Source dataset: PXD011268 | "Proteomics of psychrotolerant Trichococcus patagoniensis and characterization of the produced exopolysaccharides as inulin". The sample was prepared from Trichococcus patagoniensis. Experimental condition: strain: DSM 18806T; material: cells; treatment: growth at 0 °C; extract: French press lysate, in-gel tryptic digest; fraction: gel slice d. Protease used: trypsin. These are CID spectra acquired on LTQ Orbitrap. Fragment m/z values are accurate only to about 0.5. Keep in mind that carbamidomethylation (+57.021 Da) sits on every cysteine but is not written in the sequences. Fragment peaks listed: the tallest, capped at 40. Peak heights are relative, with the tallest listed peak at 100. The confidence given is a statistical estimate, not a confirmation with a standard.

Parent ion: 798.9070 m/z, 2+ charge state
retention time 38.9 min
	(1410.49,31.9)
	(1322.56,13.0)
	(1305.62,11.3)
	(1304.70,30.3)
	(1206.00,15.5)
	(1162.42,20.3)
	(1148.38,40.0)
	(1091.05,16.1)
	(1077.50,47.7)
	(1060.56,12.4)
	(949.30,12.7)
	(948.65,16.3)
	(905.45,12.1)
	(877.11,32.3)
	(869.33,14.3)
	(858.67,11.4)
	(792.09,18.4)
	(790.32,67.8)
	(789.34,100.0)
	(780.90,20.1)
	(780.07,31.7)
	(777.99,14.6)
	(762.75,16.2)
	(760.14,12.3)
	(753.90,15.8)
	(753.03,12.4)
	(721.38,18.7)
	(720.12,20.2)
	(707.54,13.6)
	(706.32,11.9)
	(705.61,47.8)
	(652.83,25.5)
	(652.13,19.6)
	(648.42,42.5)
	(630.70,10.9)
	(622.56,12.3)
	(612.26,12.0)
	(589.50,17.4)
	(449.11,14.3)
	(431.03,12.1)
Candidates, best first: {"SVDFAEEVMSQVKK": "99%"}
Mods: none
Formula: C69H113N17O24S
Mass error: +8.1 ppm
Matched intensity: 36%
Bond coverage: 7 of 13
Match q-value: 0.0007
Source protein: Elongation factor Ts (tsf, A0A2T5IK99)
Residues: 280-293
Protein's organism: Trichococcus patagoniensis
Stretches of unproven order: S1-V2, M9-V12
Annotation: b4-H2O+ (431.03), b4+ (449.11), y11++ (648.42), y12++ (705.61), y6+ (720.12), b7-H2O+ (760.14), b7+ (777.99), b8+ (877.11), y9+ (1077.50), y10+ (1148.38), b12+ (1322.56), y12+ (1410.49)